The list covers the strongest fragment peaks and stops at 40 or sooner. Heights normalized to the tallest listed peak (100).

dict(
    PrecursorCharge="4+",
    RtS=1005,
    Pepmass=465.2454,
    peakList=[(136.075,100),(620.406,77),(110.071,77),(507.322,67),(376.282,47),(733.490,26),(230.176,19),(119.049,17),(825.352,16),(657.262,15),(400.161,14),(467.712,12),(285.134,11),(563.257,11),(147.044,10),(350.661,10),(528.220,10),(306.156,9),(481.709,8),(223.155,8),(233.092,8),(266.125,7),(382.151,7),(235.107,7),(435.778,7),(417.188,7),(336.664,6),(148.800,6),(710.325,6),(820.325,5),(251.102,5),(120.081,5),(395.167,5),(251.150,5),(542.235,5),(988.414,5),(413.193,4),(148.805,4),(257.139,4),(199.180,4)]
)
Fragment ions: 376.282: y1+ +K(tmt); 507.322: y2+ +M; 620.406: y3+ +L; 733.490: y4+ +I; 435.778: y5++ +H; 820.325: b6+; 988.414: b8+ +PA; 251.102: a2+; 223.155: int(HI-CO); 251.150: int(HI); 257.139: int(FH-CO); 266.125: int(HQ); 285.134: int(FH); 306.156: int(PAH); 395.167: int(HQE); 400.161: int(DFH); 413.193: int(FHQ); 528.220: int(DFHQ); 110.071: H immonium; 120.081: F immonium; 136.075: Y immonium
Candidate: YDFHQEPAHILMK(tmt) - 0.99
Molecular formula: C83[13C]4H129N20[15N]O22S | Calculated monoisotopic mass: 1856.9446 Da | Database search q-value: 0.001 | Protein match: Phosphoribosylformylglycinamidine synthase (purL, Q8XA46) | Taxon: Escherichia coli | Neutral mass: 1856.952 Da | Order not shown by the fragments: Y1-E6, P7-A8

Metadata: Sample: Escherichia coli. Experimental condition: strain: DH5-alpha; material: cell lysate digest; medium: LB broth. Enzyme used for proteolysis: trypsin. Measured on Orbitrap Fusion (HCD).